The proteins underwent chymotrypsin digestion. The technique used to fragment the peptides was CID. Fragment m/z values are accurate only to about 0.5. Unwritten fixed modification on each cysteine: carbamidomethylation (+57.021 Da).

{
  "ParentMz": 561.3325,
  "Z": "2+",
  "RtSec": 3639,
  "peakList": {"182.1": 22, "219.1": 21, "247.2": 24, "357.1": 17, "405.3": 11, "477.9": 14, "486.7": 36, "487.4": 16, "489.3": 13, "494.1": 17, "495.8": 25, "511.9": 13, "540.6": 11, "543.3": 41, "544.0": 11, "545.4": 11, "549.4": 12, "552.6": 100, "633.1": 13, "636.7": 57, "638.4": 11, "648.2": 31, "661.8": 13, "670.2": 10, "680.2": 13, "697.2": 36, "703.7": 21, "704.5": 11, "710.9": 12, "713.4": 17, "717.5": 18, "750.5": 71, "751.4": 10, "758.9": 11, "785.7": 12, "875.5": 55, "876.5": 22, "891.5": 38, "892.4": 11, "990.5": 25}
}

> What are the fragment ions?
717.5 y7; 875.5 y9; 511.9 y10++; 247.2 b2; 405.3 b4; 891.5 b9; 990.5 b10; 495.8 b10++; 219.1 a2; 552.6 p-H2O++; 876.5 y9 isotope; 892.4 b9 isotope

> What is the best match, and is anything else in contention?
- VFGTGTKVTVL (confidence 99%)

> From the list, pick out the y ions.
y7, y9 and y10.

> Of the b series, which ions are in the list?
b2, b4, b9 and b10.

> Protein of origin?
Immunoglobulin lambda-1 light chain (P0DOX8), residues 100 to 110; the same sequence is also encoded elsewhere (other genes: 2).